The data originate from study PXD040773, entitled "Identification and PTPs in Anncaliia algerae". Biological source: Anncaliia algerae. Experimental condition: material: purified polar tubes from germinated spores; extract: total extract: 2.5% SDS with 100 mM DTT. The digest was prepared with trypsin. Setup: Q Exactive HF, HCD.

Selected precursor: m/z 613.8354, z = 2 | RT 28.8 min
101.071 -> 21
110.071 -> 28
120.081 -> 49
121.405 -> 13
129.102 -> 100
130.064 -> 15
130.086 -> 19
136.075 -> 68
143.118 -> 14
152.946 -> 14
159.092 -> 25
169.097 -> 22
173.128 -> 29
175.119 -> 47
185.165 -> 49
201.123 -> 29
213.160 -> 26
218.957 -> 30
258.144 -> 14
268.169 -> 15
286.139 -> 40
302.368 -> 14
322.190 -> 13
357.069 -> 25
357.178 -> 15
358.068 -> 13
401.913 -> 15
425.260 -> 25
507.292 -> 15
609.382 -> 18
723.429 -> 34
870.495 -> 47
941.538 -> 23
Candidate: DGLAFNAIIHR, moderate / DGLAFNALIHR, very weak
Neutral mass: 1225.656 Da
Fragment ions (first sequence): imm(H) (110.071), imm(F) (120.081), y1 (175.119), a3 (258.144), b3 (286.139), b4 (357.178), y3 (425.260), y5 (609.382), y6 (723.429), y7 (870.495), y8 (941.538)